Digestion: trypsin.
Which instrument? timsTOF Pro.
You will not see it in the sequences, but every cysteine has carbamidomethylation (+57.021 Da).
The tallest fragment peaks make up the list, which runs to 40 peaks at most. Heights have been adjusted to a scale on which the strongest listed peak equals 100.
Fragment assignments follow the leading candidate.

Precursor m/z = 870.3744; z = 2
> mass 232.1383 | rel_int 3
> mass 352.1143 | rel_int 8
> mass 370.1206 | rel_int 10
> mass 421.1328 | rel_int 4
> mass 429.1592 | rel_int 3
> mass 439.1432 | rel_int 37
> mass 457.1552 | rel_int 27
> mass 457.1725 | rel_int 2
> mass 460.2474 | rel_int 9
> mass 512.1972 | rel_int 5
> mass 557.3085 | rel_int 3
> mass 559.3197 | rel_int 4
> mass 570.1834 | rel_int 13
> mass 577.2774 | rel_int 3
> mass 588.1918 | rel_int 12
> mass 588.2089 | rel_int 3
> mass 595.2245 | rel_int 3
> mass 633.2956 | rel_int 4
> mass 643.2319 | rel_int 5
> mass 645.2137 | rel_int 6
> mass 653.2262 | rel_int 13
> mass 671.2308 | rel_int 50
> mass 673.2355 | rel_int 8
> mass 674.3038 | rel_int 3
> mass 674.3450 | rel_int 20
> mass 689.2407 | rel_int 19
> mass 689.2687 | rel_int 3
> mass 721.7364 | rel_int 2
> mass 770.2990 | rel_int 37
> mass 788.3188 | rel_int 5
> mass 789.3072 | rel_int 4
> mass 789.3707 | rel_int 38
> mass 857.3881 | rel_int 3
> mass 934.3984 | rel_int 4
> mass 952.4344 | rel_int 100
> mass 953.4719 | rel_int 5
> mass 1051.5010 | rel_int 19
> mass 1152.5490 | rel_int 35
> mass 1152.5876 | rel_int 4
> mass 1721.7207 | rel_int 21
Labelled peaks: y8 952.4344; y7 789.3707; b7-H2O 770.2990; y10 1152.5490; y6 674.3450; y9 1051.5010; y4 460.2474; b7 788.3188; y5 559.3197; y2 232.1383; b5 588.2089; b6 689.2687
Leading candidate: (pyro)-QTNNM(ox)TVYDDVLDGR (99%)
Molecular formula: C71H110N20O29S
Calculated monoisotopic mass: 1738.7468 Da
Bond coverage: 8 of 14
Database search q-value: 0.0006
Stretches of unproven order: Q1-M5, L12-D13, G14-R15